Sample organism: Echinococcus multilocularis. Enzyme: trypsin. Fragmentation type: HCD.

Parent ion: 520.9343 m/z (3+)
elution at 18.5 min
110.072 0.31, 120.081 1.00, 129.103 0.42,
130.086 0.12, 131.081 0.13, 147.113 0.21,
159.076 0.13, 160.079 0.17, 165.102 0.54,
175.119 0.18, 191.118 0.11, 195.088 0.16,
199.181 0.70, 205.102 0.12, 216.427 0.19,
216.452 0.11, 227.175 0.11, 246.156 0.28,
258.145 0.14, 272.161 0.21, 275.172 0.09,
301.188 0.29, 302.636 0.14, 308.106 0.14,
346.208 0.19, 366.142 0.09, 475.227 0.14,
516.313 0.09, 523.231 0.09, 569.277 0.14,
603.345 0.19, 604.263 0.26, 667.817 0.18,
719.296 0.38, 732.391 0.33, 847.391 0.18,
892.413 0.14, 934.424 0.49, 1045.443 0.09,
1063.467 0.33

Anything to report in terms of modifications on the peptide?
None to report.

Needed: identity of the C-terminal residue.
Residue: arginine (R).

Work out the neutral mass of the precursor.
The expression (m/z − 1.00728) × 3 evaluates to 1559.781 Da.

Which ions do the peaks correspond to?
175.12 [y1 +R] | 475.23 [y4 +GNE] | 302.64 [y5^2 +E] | 719.30 [y6 +D] | 847.39 [y7 +K] | 934.42 [y8 +S] | 1063.47 [y9 +E] | 667.82 [y12^2 +SAI] | 227.18 [b2 +II] | 523.23 [y9-H2O^2] | 199.18 [a2] | 272.16 [internal ISA]

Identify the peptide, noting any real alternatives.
{"IISAIESKDEGNER": "99%"}

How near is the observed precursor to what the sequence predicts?
A theoretical m/z of 520.9336 puts the error at +1.3 ppm.

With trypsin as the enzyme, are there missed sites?
1 left uncut: after K8.